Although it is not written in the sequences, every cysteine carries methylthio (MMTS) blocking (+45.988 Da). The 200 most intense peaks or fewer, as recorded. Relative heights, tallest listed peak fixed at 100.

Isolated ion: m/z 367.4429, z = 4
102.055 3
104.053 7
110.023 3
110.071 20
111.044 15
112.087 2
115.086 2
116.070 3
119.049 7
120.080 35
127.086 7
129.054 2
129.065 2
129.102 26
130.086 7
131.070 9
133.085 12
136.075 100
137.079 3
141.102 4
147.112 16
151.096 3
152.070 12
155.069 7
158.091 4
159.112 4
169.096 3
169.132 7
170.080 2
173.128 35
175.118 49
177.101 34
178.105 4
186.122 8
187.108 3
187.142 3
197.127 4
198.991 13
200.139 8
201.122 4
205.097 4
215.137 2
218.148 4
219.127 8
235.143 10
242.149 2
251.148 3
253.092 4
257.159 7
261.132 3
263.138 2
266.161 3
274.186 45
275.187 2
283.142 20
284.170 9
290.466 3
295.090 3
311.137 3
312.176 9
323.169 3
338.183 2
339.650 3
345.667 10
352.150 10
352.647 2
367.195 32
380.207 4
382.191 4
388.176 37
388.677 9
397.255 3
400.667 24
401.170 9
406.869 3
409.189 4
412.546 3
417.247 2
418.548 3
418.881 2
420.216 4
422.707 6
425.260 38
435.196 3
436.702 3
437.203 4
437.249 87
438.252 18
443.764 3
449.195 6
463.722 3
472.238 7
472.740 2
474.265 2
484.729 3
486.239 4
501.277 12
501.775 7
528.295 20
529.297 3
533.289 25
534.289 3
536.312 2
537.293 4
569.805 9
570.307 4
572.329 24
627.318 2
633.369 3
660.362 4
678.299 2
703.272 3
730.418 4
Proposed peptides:
1. NVDHDRPPVYVR: almost certain, 99%
PTMs: none
Molecular formula: C64H99N21O19
Theoretical neutral mass: 1465.7426 Da
Precursor error: -0.1 ppm
Explained intensity: 37%
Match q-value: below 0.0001
From protein: Glycosylphosphatidylinositol anchor biosynthesis protein 11 (GPI11, Q06636)
Taxon: Saccharomyces cerevisiae
Neutral mass: 1465.742 Da
Order not fixed by the main ion series: N1-V2
Assignments: 110.071 imm H; 112.087 imm R-NH3; 136.075 imm Y; 137.079 imm Y iso1; 158.091 y1-NH3; 175.118 y1; 186.122 a2; 219.127 y3^2+; 257.159 y2-NH3; 274.186 y2; 275.187 y2 iso1; 311.137 b3-H2O; 380.207 y9^3+; 409.189 HDR internal; 418.548 y10^3+; 418.881 y10^3+ iso1; 420.216 y3-NH3; 437.249 y3; 438.252 y3 iso1; 443.764 y7^2+; 501.277 y8^2+; 501.775 y8^2+ iso1; 536.312 y4; 569.805 y9^2+; 570.307 y9^2+ iso1; 627.318 y10^2+; 633.369 y5; 730.418 y6

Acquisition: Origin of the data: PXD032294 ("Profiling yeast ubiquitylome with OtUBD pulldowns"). Taxonomy: Saccharomyces cerevisiae. Experimental condition: material: whole cell lysate, affinity pulldown eluate; medium: YPD; time: mid-exponential phase. The digestion used trypsin. MS used: Q Exactive.